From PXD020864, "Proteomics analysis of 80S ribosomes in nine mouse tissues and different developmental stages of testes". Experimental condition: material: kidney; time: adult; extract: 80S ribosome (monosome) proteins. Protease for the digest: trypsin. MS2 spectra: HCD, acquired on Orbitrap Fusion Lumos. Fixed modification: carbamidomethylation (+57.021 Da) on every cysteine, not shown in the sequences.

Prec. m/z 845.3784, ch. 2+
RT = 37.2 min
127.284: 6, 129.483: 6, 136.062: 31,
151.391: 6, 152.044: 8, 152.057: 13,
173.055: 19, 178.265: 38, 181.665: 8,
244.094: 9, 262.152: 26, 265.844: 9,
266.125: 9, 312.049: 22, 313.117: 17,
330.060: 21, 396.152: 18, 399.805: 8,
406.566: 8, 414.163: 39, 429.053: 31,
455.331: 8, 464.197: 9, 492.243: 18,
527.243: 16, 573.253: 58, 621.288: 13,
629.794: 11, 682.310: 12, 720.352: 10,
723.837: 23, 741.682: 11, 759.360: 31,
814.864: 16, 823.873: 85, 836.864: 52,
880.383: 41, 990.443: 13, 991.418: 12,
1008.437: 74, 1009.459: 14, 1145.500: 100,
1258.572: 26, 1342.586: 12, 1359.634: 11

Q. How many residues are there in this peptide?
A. It contains 14 residues.

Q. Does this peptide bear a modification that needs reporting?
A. The answer is yes: carbamylation on the N-terminus.

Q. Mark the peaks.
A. 262.15 [y2]; 492.24 [y4]; 621.29 [y5]; 720.35 [y6]; 880.38 [y7]; 1008.44 [y8]; 1145.50 [y9]; 573.25 [y9^2+]; 1258.57 [y10]; 629.79 [y10^2+]; 1359.63 [y11]; 723.84 [y12^2+]; 759.36 [y13^2+]; 173.06 [b1]; 244.09 [b2]; 682.31 [b6]; 990.44 [y8-H2O]; 991.42 [y8-NH3]; 1342.59 [y11-NH3]; 313.12 [b3-H2O]; 414.16 [b4-H2O]; 527.24 [b5-H2O]; 836.86 [prec-NH3^2+]; 266.13 [int HQ]

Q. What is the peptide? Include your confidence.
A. [Carbamyl]-EASTIHQCVETESR (confidence 90%)

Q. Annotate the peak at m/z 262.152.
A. m/z 262.152 is assigned as y2, that is, the last 2 residues (SR), charge 1+.

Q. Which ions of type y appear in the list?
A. y2, y4, y5, y6, y7, y8, y9, y10, y11, y12 and y13.

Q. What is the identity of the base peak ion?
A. At m/z 1145.500: y9, corresponding to the last 9 residues (HQCVETESR), charge 1+.